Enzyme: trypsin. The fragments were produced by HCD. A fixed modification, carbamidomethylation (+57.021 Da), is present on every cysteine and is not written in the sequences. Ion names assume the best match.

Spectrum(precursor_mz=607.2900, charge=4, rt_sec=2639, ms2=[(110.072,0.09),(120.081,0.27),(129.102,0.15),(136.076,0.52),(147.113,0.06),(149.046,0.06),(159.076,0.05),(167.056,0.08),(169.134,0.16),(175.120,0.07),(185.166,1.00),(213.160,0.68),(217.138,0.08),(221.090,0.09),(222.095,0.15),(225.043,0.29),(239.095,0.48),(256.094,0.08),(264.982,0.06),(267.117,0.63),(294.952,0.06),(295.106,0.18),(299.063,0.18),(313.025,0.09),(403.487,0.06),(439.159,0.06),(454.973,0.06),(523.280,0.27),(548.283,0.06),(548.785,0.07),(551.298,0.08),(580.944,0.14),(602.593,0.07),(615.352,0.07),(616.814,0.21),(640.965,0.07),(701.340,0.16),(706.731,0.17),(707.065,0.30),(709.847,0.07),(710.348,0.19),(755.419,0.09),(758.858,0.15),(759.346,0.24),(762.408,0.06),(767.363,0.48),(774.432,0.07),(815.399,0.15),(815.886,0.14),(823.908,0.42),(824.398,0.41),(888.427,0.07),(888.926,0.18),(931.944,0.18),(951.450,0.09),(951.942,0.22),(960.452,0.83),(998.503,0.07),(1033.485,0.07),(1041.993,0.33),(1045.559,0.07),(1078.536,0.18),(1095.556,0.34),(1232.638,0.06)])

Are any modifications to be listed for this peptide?
None.

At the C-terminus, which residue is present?
Arginine, i.e. R.

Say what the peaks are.
110.072: imm H | 120.081: imm F | 136.076: imm Y | 175.120: y1+ | 185.166: a2+ | 213.160: b2+ | 439.159: DADH internal | 548.283: y9++ | 548.785: y9++ isotope | 551.298: y4+ | 616.814: y10++ | 701.340: y12-NH3++ | 709.847: y12++ | 758.858: y13-NH3++ | 767.363: y13++ | 815.399: y14-NH3++ | 823.908: y14++ | 888.427: y15++ | 931.944: y16++ | 951.450: y17-H2O++ | 951.942: y17-NH3++ | 960.452: y17++ | 998.503: y8+ | 1033.485: y18-NH3++ | 1041.993: y18++ | 1078.536: y9-NH3+ | 1095.556: y9+ | 1232.638: y10+

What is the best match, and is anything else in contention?
VLMYGSELDADHPGFKDNVYR [fairly high, 90%]

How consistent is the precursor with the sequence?
Theory gives m/z 607.2916; the error is then -2.6 ppm.

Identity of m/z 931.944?
That peak, m/z 931.944, is y16++: the last 16 residues (SELDADHPGFKDNVYR), charge 2+.

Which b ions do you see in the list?
b2.